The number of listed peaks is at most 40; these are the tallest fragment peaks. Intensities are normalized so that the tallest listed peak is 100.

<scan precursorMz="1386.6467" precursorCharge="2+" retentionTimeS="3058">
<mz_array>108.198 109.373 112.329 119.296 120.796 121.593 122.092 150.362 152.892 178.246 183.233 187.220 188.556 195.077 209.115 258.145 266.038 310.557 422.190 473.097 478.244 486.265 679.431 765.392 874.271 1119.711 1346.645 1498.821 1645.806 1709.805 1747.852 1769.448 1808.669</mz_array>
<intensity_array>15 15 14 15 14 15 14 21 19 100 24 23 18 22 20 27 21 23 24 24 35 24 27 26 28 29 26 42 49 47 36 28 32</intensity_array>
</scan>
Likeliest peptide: QMLSGIQGM(ox)TPDVQNM(ox)MLSSIATMR
Probability: 20%
Close rivals: QMLSGIQGM(ox)TPDVQNMM(ox)LSSIATMR (prob. 20%); QM(ox)LSGIQGMTPDVQNM(ox)MLSSIATMR (prob. 5%); QM(ox)LSGIQGMTPDVQNM(ox)MLSSLATMR (prob. 5%)
Measured neutral mass: 2771.279 Da
Assigned peaks (top candidate): 478.244 (y4), 765.392 (y7), 1645.806 (y15-CH4SO), 1709.805 (y15)

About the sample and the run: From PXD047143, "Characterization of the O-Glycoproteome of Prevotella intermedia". Sample organism: Prevotella intermedia ATCC 25611 = DSM 20706. The sample: strain: ATCC 25611. The proteins were cleaved with trypsin. The measurements were made on Orbitrap Fusion Lumos.